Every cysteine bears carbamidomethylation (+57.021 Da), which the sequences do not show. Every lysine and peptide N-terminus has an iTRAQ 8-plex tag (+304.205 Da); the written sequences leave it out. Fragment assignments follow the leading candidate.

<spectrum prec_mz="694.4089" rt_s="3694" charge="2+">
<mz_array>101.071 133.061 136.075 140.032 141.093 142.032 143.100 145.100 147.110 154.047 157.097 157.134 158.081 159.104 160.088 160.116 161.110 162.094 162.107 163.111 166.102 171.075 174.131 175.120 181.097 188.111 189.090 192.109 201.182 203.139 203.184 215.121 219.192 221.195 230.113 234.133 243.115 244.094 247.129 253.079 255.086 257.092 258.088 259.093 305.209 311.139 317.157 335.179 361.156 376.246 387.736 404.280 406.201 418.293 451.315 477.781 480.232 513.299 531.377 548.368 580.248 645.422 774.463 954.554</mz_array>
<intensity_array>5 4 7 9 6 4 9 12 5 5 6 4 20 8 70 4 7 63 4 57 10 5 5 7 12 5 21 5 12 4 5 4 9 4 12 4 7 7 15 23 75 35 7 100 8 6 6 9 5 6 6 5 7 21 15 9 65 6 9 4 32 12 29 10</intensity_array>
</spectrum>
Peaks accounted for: y2 +IA (203.139); b1 +I (418.293); b2 +I (531.377); b3 +N (645.422); b4 +E (774.463); b6-H2O (954.554); tag ion (305.209)
Interpretation: IINEPTAAAIA (35%)
Observed mass: 1386.803 Da

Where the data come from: The sample derives from Homo sapiens. The proteins underwent trypsin digestion. These spectra were measured on Q Exactive.